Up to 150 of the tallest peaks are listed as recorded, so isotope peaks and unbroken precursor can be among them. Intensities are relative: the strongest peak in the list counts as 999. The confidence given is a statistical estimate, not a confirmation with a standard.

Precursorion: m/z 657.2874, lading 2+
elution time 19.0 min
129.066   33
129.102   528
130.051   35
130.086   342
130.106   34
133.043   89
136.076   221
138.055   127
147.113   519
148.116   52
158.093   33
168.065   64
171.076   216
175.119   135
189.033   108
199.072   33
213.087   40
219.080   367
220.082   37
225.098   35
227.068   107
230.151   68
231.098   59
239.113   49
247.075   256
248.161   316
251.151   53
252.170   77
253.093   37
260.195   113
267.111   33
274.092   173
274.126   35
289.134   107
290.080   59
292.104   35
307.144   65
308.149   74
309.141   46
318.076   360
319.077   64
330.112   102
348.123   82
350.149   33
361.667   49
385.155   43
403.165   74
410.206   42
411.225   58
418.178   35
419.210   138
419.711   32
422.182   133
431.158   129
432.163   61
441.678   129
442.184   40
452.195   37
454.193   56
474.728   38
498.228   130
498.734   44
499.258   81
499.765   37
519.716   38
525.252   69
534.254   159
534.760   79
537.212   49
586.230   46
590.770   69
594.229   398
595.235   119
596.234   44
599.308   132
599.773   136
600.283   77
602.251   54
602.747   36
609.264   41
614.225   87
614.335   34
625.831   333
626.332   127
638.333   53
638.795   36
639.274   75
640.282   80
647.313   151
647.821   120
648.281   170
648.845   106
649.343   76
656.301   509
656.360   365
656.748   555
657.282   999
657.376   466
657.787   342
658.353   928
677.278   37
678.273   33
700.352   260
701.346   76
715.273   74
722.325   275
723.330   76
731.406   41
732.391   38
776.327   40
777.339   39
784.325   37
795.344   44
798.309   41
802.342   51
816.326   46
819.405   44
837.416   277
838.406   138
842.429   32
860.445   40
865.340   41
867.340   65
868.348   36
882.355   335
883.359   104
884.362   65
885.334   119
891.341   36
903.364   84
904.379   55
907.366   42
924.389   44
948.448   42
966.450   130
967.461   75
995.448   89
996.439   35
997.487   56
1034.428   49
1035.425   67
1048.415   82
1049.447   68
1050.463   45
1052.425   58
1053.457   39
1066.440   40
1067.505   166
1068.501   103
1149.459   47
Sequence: DMTEHTTSYTK [secure]
Modified residues: none
Error: -0.2 ppm
Bond coverage: 10 of 10
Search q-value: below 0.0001
Observed mass: 1312.560 Da
Residues the ladder does not order: none
Identified fragments: 129.102 y1-H2O | 130.086 y1-NH3 | 130.106 y1-H2O isotope | 136.076 Y immonium | 147.113 y1 | 148.116 y1 isotope | 213.087 internal-TE-H2O | 219.080 a2 | 220.082 a2 isotope | 230.151 y2-H2O | 231.098 internal-TE | 239.113 internal-HT | 247.075 b2 | 248.161 y2 | 267.111 internal-EH | 330.112 b3-H2O | 348.123 b3 | 410.206 y7-H2O++ | 411.225 y3 | 419.210 y7++ | 419.711 y7++ isotope | 474.728 y8-H2O++ | 525.252 y9-H2O++ | 534.254 y9++ | 534.760 y9++ isotope | 586.230 a5 | 590.770 y10-H2O++ | 599.308 y5 | 599.773 y10++ | 614.225 b5 | 648.281 parent-H2O++ | 700.352 y6 | 715.273 b6 | 798.309 b7-H2O | 816.326 b7 | 819.405 y7-H2O | 837.416 y7 | 885.334 b8-H2O | 903.364 b8 | 948.448 y8-H2O | 966.450 y8 | 967.461 y8 isotope | 1048.415 b9-H2O | 1067.505 y9 | 1068.501 y9 isotope | 1149.459 b10-H2O

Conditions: The sample material stems from Dicentrarchus labrax. Recorded for this sample: material: blood serum. Proteins were proteolysed with trypsin. The mass spectrometer used for acquisition was Orbitrap Exploris 480.